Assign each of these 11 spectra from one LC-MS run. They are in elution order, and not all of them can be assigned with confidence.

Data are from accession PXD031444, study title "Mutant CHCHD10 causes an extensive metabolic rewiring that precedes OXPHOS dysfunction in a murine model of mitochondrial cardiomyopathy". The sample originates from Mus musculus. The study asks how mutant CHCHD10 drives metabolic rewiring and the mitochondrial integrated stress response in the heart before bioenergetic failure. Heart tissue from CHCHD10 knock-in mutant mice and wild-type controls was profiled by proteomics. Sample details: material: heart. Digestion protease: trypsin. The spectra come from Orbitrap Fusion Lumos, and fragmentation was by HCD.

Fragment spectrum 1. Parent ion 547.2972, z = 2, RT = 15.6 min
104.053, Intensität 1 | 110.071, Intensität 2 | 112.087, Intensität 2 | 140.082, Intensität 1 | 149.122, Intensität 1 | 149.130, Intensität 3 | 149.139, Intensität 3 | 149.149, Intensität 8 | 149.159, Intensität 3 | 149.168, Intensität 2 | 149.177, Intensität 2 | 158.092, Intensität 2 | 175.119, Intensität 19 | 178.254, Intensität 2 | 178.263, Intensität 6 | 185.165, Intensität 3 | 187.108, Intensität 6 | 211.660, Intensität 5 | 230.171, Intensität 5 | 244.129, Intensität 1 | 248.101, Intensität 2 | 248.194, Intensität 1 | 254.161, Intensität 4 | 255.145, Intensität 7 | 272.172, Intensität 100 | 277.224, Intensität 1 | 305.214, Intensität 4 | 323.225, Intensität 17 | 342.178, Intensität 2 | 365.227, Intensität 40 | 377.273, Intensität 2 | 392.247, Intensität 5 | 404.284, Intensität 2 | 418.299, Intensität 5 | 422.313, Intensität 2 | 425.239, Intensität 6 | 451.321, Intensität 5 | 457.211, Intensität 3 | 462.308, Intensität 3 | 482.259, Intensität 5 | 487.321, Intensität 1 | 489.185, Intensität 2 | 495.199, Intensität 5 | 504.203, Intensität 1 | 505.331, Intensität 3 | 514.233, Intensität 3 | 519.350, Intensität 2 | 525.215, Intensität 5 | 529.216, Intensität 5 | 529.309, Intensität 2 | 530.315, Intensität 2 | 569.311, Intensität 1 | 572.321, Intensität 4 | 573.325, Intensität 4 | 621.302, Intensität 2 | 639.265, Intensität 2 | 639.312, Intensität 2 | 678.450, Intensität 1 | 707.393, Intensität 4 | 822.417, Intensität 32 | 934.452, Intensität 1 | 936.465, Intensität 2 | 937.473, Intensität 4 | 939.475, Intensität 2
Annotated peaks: y1 = 175.119 | y2 = 272.172 | b1 = 392.247 | b2 = 505.331 | b4 = 707.393 | b5 = 822.417 | y1-NH3 = 158.092 | y2-H2O = 254.161 | y2-NH3 = 255.145 | b2-H2O = 487.321 | imm. R-NH3 = 112.087 | whole tag = 305.214
First choice: [TMTpro]-SISDDPR (70%)

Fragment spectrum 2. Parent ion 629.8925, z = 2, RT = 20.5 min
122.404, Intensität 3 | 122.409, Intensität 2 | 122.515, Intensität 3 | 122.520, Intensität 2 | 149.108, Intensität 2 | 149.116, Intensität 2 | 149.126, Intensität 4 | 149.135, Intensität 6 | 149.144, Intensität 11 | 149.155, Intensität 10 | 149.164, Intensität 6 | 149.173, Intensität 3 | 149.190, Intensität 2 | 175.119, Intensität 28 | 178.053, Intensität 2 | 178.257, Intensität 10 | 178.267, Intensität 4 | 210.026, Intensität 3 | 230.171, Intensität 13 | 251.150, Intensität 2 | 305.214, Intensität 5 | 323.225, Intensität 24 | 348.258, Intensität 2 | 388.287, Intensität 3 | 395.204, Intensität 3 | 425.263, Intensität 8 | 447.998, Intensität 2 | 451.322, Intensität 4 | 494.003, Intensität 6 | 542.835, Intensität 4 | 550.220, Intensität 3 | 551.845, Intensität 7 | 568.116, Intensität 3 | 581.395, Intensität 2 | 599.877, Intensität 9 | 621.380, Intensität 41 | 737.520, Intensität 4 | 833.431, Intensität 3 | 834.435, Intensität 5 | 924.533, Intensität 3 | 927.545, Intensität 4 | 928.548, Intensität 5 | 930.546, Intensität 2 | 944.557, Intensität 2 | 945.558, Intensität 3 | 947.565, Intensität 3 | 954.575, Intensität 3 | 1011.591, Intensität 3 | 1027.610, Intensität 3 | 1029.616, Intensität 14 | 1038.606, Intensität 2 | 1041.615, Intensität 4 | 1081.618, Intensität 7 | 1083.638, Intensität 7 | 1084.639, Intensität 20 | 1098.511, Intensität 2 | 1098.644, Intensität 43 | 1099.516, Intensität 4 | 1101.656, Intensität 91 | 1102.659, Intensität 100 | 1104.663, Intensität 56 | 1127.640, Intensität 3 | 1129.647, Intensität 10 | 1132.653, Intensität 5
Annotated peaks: none made
First choice: unknown

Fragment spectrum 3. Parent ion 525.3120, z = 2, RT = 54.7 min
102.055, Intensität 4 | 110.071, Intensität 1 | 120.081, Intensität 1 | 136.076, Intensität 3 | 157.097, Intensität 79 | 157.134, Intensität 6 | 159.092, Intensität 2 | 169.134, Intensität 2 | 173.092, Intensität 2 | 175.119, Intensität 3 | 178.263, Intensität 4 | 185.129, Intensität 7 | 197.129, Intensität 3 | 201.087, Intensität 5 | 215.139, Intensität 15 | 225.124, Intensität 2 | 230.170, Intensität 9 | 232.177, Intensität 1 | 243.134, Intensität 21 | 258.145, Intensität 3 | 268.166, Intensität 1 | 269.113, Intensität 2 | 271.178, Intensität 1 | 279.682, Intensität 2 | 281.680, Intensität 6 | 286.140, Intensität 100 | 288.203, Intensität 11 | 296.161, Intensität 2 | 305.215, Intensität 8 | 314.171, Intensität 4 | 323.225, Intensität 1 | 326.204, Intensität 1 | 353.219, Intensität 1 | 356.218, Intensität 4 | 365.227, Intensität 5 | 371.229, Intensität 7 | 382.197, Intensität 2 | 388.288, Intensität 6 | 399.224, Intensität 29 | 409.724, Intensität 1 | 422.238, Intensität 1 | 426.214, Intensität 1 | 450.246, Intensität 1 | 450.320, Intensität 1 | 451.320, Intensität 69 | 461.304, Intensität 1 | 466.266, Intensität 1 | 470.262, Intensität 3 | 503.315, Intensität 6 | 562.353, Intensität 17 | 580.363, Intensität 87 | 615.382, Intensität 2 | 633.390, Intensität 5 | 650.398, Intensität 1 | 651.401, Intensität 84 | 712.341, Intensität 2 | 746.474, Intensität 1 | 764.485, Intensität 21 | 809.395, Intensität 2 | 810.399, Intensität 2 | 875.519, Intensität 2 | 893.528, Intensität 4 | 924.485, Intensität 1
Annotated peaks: none made
First choice: unknown

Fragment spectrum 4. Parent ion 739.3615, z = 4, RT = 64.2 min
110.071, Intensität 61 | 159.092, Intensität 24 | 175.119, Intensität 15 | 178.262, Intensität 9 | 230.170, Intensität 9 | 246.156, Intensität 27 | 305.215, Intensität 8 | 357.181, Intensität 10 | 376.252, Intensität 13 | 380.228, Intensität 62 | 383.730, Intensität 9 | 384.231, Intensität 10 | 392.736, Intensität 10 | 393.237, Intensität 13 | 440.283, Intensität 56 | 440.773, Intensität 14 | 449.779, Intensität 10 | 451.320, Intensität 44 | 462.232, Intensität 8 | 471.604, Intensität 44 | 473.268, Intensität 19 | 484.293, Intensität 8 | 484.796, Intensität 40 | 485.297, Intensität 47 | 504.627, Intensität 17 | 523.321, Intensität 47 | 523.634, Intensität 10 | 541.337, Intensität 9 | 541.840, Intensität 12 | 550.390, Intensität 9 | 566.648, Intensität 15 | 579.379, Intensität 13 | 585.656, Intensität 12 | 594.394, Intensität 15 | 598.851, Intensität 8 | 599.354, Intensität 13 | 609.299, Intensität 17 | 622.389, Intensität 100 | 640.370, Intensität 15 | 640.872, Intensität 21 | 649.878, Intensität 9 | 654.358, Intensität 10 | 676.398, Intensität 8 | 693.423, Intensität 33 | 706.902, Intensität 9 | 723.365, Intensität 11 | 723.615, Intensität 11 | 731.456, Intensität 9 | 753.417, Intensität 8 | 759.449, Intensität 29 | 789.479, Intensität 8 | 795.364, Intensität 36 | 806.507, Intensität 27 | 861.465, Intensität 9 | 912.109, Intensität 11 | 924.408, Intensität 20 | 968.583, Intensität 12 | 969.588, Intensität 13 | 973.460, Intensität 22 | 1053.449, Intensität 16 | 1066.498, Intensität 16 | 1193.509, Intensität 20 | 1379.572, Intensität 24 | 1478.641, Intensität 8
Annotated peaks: none made
First choice: none found

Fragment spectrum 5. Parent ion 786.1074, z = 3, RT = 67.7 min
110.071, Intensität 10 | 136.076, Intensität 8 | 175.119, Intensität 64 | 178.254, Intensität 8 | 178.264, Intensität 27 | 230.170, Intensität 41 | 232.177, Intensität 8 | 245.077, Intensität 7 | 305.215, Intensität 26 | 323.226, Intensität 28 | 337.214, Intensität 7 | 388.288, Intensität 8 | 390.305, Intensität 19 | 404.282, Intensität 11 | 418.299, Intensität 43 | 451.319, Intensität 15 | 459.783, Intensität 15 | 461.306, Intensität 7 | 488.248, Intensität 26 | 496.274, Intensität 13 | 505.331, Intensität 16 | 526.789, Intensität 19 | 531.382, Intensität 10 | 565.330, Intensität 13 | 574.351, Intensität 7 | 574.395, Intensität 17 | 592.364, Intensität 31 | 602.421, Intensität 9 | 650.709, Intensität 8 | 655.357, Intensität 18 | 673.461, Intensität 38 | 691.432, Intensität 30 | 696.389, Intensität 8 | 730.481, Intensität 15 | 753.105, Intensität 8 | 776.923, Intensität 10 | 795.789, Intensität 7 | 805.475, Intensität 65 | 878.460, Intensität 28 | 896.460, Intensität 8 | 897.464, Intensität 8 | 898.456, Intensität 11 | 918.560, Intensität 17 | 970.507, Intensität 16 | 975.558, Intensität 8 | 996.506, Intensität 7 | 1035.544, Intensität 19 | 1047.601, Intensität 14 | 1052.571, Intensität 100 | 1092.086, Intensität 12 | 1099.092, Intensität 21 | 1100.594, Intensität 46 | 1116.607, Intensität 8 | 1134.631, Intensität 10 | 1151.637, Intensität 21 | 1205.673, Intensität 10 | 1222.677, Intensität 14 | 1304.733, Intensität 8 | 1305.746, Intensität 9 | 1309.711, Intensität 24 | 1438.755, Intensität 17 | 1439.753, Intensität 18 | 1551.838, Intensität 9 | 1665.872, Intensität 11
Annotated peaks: none made
First choice: unknown

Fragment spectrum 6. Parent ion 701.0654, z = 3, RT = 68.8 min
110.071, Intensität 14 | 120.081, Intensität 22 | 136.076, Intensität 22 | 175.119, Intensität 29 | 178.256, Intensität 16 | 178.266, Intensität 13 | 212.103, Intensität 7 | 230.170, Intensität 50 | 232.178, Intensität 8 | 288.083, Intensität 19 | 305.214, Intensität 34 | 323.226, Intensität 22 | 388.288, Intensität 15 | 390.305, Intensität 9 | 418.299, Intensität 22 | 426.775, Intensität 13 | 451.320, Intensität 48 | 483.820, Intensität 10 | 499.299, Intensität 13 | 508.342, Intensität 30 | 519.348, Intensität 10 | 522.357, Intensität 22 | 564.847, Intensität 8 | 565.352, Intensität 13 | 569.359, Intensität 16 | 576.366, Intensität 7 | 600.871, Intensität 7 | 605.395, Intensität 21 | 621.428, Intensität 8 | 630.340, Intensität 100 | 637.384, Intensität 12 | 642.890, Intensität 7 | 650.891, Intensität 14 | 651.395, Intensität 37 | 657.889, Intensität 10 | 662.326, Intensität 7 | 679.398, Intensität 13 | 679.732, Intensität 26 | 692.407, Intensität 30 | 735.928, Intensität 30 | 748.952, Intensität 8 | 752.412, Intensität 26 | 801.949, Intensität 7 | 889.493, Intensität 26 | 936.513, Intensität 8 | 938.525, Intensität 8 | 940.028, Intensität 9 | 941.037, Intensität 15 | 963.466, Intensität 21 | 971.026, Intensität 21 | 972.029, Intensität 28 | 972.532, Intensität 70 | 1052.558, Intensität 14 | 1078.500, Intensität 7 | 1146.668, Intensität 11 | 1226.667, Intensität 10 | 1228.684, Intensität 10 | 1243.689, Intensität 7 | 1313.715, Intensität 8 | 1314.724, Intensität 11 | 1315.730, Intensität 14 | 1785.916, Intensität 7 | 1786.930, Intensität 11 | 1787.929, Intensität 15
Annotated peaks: y1 = 451.320 | y2 = 508.342 | y3 = 621.428 | b1 = 418.299 | b2 = 519.348 | b3 = 576.366 | b6 = 889.493 | b7 = 1052.558 | a1 = 390.305 | imm. Y = 136.076 | whole tag = 305.214
First choice: [TMTpro]-LTGPSEYLNNSLGK[TMTpro] (95%)
Probable second peptide in the scan: [TMTpro]-LTAK[TMTpro]DFADMPNLR (3+, m/z 700.73): y1 = 175.119 | y4 = 499.299 | y5 = 630.340 | y8 = 963.466 | y9 = 1078.500

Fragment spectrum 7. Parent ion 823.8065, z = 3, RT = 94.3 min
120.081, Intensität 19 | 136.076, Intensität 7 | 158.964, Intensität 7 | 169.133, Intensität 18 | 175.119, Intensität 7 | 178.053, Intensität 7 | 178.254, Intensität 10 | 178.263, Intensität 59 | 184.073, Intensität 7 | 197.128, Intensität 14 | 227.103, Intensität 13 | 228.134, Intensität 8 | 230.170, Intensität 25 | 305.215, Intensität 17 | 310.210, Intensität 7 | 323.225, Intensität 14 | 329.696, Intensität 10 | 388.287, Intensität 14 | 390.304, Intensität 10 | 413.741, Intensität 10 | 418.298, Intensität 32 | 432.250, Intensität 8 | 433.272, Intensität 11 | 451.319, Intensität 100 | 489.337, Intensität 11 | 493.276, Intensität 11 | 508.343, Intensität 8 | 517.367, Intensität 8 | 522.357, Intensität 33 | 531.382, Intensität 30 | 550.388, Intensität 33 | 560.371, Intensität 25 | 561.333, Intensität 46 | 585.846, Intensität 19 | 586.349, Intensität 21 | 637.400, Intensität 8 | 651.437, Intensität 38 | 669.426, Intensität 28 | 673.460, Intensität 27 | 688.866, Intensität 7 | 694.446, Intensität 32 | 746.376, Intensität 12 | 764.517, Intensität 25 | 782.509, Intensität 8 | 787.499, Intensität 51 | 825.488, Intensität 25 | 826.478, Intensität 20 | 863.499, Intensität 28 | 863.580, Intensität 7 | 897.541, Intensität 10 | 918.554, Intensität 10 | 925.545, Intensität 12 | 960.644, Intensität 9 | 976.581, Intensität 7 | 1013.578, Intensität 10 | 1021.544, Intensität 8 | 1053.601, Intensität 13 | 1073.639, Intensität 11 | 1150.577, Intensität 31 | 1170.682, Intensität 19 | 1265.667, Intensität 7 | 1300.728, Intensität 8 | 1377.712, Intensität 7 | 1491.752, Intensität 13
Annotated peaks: y1 = 451.319 | y2 = 637.400 | y4 = 863.499 | y4 2+ = 432.250 | y5 = 976.581 | y6 = 1073.639 | y7 = 1170.682 | y7 2+ = 585.846 | b1 = 433.272 | b2 = 561.333 | b5 = 826.478 | b6 = 925.545 | b7 = 1053.601 | int(PPAVQ) = 493.276 | imm. F = 120.081 | whole tag = 305.215 | y7 2+ isotope = 586.349
First choice: [TMTpro]-QQPPAVQFVPPLPEWK[TMTpro] (90%)

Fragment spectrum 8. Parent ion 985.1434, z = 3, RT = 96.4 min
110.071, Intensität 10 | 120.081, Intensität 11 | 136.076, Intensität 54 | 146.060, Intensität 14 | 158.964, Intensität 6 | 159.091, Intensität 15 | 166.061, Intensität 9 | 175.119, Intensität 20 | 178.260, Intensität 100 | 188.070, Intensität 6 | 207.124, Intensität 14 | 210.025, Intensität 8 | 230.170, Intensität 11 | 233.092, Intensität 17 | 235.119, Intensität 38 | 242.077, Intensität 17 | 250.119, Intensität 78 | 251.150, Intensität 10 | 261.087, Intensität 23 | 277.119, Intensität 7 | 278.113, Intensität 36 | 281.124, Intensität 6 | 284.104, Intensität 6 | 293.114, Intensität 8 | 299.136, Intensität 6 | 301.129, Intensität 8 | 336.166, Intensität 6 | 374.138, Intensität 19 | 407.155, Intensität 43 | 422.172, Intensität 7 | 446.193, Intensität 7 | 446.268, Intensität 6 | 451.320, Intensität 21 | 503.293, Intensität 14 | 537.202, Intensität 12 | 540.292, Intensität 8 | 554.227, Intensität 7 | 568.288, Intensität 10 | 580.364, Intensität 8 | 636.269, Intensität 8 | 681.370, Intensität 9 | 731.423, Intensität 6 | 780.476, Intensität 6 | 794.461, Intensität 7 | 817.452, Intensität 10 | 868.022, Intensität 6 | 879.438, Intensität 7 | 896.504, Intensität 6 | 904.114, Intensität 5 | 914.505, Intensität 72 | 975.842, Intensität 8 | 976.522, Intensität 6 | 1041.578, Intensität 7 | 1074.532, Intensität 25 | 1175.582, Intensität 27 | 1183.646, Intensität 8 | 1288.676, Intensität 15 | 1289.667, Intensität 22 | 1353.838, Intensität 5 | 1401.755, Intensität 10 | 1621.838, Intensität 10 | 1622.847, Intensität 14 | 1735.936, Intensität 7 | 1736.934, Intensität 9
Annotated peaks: none made
First choice: none found

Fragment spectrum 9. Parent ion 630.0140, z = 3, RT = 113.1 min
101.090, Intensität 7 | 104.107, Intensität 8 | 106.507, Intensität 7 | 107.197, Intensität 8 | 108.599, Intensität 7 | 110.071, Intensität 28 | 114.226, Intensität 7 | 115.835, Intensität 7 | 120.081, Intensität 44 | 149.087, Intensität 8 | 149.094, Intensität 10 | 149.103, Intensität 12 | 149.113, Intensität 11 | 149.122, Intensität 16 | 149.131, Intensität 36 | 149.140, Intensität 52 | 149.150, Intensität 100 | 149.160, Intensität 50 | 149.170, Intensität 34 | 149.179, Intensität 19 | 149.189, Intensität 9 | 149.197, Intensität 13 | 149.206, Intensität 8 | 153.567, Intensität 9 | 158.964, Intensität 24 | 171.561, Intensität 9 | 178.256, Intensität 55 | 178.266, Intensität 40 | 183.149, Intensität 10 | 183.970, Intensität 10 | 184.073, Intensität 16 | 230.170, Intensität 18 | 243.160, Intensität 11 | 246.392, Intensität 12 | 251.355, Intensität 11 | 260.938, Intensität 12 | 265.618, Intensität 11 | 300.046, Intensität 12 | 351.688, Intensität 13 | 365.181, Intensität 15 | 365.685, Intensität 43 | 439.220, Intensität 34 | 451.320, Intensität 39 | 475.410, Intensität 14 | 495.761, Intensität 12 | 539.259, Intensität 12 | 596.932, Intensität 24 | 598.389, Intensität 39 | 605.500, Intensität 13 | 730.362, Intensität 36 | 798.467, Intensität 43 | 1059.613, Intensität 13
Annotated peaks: none made
First choice: unidentified

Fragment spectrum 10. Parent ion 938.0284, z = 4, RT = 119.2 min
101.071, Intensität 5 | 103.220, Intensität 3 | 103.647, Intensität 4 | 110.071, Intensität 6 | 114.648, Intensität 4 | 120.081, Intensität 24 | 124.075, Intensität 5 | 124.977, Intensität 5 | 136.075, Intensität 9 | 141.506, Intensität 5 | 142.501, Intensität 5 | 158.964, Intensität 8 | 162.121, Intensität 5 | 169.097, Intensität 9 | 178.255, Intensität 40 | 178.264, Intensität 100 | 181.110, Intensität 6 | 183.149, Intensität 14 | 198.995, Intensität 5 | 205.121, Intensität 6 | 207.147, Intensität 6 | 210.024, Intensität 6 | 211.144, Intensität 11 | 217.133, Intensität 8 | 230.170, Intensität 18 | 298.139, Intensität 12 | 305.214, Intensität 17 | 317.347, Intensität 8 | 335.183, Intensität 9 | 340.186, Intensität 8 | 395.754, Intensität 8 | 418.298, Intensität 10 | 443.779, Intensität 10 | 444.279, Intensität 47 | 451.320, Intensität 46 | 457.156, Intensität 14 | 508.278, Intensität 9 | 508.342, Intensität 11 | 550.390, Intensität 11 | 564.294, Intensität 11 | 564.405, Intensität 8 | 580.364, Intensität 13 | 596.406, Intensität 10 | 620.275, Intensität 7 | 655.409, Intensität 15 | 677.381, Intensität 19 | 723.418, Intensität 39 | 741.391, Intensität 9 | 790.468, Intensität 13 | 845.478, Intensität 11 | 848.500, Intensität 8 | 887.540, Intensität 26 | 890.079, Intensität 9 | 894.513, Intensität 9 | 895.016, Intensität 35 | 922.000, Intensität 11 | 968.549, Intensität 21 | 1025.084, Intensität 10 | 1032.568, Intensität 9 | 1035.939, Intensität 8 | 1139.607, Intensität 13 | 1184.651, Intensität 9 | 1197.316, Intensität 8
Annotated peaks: y1 = 451.320 | y2 = 580.364 | y4 2+ = 395.754 | y5 2+ = 444.279 | b1 = 418.298 | b7 2+ = 723.418 | b9 2+ = 845.478 | b10 2+ = 895.016 | b11 2+ = 968.549 | b12 2+ = 1025.084 | int(IPE) = 340.186 | int(PEDD) = 457.156 | int(K[TMTpro]ED) = 677.381 | imm. F = 120.081 | whole tag = 305.214
First choice: [TMTpro]-LFGFK[TMTpro]EDPFVFIPEDDPLFPPIEK[TMTpro] (90%)

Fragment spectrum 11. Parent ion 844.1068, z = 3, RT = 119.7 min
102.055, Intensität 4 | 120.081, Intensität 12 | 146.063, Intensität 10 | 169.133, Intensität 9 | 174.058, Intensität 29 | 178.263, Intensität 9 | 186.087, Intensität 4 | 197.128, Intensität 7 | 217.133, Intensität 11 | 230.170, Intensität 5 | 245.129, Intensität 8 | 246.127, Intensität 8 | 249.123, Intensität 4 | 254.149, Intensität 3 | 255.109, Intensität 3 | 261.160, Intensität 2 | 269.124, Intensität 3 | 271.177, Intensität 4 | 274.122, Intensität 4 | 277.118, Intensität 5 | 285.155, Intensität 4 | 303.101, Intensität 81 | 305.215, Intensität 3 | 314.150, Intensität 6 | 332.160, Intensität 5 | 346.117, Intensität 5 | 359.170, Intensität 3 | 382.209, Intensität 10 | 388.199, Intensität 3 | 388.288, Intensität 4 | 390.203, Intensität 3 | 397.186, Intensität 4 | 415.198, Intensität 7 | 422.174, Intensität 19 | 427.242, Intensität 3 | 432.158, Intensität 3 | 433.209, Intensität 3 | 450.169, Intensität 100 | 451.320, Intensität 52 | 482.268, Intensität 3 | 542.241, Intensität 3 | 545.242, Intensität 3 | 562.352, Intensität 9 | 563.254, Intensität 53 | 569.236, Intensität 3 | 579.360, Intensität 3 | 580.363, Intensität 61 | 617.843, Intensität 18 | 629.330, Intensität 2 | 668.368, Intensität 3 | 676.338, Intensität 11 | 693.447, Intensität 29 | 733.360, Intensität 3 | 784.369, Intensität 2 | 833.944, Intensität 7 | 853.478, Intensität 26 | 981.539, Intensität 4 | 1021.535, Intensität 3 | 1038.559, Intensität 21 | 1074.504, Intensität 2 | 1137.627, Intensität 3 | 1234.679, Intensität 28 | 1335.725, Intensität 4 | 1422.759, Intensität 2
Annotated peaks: none made
First choice: no peptide assigned